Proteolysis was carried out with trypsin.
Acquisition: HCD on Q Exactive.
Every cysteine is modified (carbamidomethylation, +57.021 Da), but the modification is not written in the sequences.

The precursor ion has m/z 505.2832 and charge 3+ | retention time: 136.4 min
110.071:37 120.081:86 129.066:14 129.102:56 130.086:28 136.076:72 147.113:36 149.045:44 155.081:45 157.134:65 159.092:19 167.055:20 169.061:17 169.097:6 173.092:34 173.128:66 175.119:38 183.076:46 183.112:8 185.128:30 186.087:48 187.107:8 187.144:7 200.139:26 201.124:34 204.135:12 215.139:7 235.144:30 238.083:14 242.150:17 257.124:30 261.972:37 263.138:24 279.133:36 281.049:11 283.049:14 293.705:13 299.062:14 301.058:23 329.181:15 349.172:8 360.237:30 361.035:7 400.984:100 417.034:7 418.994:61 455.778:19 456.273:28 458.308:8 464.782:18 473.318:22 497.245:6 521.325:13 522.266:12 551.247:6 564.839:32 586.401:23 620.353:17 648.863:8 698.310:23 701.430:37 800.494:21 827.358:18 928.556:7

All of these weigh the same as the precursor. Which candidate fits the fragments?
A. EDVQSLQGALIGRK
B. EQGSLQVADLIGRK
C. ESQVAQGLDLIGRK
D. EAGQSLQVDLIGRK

D, i.e. EAGQSLQVDLIGRK. Count the b and y ions that match: 5 for A, 6 for B, 6 for C and 11 for D.

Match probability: 99%
Assignments: 129.102 is y1-H2O | 130.086 is y1-NH3 | 147.113 is y1 | 173.092 is a2 | 183.076 is b2-H2O | 257.124 is int. AGQ | 293.705 is y5++ | 329.181 is int. QSL | 360.237 is y3 | 455.778 is y8-H2O++ | 456.273 is y8-NH3++ | 464.782 is y8++ | 473.318 is y4 | 521.325 is y9++ | 564.839 is y10++ | 586.401 is y5 | 620.353 is y11-NH3++ | 648.863 is y12-NH3++ | 701.430 is y6 | 800.494 is y7 | 928.556 is y8